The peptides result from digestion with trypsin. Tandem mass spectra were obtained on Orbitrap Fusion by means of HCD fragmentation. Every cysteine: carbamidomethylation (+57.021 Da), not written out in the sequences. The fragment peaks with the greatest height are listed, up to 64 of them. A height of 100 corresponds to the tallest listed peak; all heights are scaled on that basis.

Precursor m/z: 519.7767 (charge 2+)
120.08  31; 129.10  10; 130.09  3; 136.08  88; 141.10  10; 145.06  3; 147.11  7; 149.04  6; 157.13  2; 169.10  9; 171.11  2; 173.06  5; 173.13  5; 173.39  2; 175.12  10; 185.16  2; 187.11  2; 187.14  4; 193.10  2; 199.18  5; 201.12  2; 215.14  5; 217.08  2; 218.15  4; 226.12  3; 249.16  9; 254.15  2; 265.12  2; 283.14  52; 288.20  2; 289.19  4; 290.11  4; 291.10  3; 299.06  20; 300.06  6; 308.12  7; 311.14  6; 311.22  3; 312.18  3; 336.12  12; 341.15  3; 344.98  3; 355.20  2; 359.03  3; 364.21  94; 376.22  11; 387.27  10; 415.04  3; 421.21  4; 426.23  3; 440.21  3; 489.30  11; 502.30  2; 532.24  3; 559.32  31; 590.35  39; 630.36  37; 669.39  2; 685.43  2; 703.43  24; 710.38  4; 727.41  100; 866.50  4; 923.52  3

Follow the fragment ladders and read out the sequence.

The 2+ precursor at m/z 519.7767 corresponds to a neutral mass of 1037.539 Da.

y series, read from the C-terminus, beginning at water plus a proton (19.018):
y1 147.11: +128.09 = K
y2 218.15: +71.04 = A
y3 289.19: +71.04 = A
y4 376.22: +87.03 = S
y5 489.30: +113.08 = L/I
y6 590.35: +101.05 = T
y7 703.43: +113.08 = L/I
y8 866.50: +163.07 = Y
y9 923.52: +57.02 = G
MH+ exceeds the last y ion by 115.03, corresponding to D

b series (read from the N-terminus; start 1.007, a proton):
b2 173.06: +172.05 = a gap (could be D + G, in either order)
b3 336.12: +163.06 = Y

The match is the peptide DGYLTISAAK. Its calculated mass is 1037.539 Da. The masses do not tell L from I, so that choice is not read from the ladders.

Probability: 0.99
Ions assigned:
- y1-H2O, 129.10
- y1-NH3, 130.09
- imm(Y), 136.08
- a2, 145.06
- y1, 147.11
- b2, 173.06
- y2-NH3, 201.12
- y2, 218.15
- y3, 289.19
- a3, 308.12
- b3, 336.12
- y4, 376.22
- y5, 489.30
- b5-H2O, 532.24
- y6, 590.35
- y7-H2O, 685.43
- y7, 703.43
- y8, 866.50
- y9, 923.52
Likely co-fragmented peptide: FYPAGDVLR (2+, m/z 519.27): y1 175.12, y2 288.20, b2 311.14, y3 387.27, y4 502.30, y5 559.32, y6 630.36, y7 727.41